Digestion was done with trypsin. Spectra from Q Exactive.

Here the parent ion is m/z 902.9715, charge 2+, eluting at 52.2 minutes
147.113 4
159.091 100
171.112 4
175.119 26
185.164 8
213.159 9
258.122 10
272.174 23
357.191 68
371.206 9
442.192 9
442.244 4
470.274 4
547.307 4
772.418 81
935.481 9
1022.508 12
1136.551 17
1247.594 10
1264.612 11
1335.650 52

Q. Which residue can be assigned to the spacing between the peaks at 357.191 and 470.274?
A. Taking the difference yields 113.083, in agreement with leucine or isoleucine (L/I), residue mass 113.084.

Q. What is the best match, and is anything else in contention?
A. VAWIAQNSYPQTDLAK
P(correct): 90%

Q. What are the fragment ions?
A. 147.11 is y1; 547.31 is y5; 772.42 is y7; 935.48 is y8; 1022.51 is y9; 1136.55 is y10; 1264.61 is y11; 1335.65 is y12; 171.11 is b2; 357.19 is b3; 470.27 is b4; 1247.59 is y11-NH3; 258.12 is internal-AW; 371.21 is internal-AWI; 442.19 is internal-PQTD; 442.24 is internal-AWIA; 159.09 is immonium W

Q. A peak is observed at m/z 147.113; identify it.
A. m/z 147.113, ion y1, the last residue (K), charge 1+.